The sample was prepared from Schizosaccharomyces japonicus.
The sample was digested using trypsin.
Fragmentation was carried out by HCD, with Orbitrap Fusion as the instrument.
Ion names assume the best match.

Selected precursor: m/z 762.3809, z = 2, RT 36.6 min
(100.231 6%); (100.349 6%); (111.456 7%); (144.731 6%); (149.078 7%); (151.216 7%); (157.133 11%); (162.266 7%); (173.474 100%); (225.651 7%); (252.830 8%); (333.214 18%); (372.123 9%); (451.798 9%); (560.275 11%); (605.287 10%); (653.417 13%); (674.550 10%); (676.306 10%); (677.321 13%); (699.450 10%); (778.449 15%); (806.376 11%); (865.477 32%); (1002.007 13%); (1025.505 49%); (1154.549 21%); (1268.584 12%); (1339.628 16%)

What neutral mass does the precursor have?
(m/z − 1.00728) × 2 = 1522.747 Da.

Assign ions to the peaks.
333.21 = y3, 778.45 = y7, 865.48 = y8, 1025.51 = y9, 1154.55 = y10, 1268.58 = y11, 1339.63 = y12, 157.13 = a2

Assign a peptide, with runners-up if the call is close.
AIANEC(+57.02)SANFISVK
Confidence: very high, 99%

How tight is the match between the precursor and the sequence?
The calculated m/z is 762.3798, so the error is +1.5 ppm.

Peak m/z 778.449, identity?
m/z 778.449 is due to y7, that is, the last 7 residues (ANFISVK), charge 1+.